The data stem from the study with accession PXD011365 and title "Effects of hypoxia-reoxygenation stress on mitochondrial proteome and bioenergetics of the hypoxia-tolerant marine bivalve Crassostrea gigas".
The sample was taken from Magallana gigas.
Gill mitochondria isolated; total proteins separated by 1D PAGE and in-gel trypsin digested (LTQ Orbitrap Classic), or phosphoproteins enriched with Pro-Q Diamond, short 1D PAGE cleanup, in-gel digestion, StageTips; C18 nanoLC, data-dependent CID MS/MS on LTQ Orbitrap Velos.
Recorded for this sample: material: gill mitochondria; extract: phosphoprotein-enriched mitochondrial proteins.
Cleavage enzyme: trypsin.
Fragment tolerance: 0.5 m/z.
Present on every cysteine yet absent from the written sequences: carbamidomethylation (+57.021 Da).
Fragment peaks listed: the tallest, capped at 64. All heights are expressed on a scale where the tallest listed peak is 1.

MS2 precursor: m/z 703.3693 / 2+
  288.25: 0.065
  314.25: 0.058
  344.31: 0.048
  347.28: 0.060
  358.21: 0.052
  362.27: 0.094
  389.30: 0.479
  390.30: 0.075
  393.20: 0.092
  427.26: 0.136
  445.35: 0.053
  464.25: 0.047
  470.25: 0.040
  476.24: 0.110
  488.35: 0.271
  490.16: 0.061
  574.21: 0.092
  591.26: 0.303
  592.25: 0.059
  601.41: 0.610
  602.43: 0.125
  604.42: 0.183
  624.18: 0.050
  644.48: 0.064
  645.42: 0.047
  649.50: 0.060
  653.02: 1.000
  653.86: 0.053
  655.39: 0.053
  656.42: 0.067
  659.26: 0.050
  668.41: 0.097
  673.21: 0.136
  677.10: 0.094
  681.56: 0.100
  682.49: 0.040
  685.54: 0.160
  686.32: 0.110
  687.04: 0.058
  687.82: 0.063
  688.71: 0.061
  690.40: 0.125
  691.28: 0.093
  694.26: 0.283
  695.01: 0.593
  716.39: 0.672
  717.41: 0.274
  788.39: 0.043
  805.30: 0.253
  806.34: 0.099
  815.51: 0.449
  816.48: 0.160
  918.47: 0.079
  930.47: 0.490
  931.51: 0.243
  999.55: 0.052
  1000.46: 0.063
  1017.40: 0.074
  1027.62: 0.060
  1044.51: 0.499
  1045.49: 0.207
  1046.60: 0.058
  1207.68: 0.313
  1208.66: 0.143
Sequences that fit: {"TPYNDVDLVTIR": "very strong"}
PTMs: none; Calculated monoisotopic mass: 1404.7249 Da; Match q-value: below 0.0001; Neutral mass: 1404.724 Da
Fragment annotation:
  288.25 y2
  389.30 y3
  488.35 y4
  601.41 y5
  716.39 y6
  815.51 y7
  930.47 y8
  1044.51 y9
  1207.68 y10
  604.42 y10^2
  653.02 y11^2
  362.27 b3
  476.24 b4
  591.26 b5
  690.40 b6
  805.30 b7
  918.47 b8
  1017.40 b9
  470.25 y4-H2O
  1027.62 y9-NH3
  344.31 b3-H2O
  574.21 b5-NH3
  673.21 b6-NH3
  788.39 b7-NH3
  999.55 b9-H2O
  1000.46 b9-NH3
  694.26 precursor-H2O^2
  390.30 y3 isotope
  592.25 b5 isotope
  602.43 y5 isotope
  717.41 y6 isotope
  806.34 b7 isotope
  816.48 y7 isotope
  931.51 y8 isotope
  1045.49 y9 isotope
  1208.66 y10 isotope